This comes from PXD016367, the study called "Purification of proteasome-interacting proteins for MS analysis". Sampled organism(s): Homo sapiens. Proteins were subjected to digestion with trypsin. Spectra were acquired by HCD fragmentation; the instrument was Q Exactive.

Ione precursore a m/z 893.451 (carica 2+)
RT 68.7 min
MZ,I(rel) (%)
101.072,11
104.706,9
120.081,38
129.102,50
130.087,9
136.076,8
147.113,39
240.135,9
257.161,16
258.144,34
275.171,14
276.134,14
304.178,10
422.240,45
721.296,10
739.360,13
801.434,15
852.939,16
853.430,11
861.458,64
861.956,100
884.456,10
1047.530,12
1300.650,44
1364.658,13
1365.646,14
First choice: RFGIQAQM(+15.99)VTTDFQK
ID confidence: 90%
Other contenders: none found
Chemical formula: C78H124N22O24S; Monoisotopic mass: 1784.8880 Da; Bond coverage: 6 of 14; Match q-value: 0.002; Organism: Homo sapiens; Observed mass: 1784.887 Da; Residues the ladder does not order: R1-F2, G3-Q7, M8-V9, T10-D12
Ion assignments: 147.113 y1, 275.171 y2, 422.240 y3, 739.360 y6, 304.178 b2, 801.434 b7, 1047.530 b9, 1364.658 b12, 129.102 y1-H2O, 130.087 y1-NH3, 257.161 y2-H2O, 258.144 y2-NH3, 276.134 int FQ, 101.072 immonium Q, 120.081 immonium F